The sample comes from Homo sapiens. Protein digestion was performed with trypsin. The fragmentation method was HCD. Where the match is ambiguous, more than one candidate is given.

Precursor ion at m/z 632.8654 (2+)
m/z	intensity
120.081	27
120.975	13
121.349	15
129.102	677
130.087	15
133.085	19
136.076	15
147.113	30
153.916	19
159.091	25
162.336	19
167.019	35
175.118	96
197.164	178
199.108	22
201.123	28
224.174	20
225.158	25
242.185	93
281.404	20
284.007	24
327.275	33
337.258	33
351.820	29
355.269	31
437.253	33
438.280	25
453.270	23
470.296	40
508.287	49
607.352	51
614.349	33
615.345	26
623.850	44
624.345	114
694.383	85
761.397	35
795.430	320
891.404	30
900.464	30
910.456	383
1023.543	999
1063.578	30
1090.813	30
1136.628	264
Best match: KILDTSVAYVR
Probability correct: 99%
Modifications: none | Molecular formula: C57H97N15O17 | Monoisotopic mass: 1263.7187 Da | Precursor error: -1.9 ppm | Matched intensity: 66% | Residues whose order the peaks leave open: Y9-V10
Matched peaks:
- y1, 175.118
- y3, 437.253
- y4, 508.287
- y5, 607.352
- y6, 694.383
- y7, 795.430
- y8, 910.456
- y9, 1023.543
- y10, 1136.628
- b2, 242.185
- b3, 355.269
- b4, 470.296
- b2-H2O, 224.174
- b2-NH3, 225.158
- b3-H2O, 337.258
- b4-NH3, 453.270
- a3, 327.275
- precursor-H2O^2+, 623.850
- precursor-NH3^2+, 624.345
- imm(Y), 136.076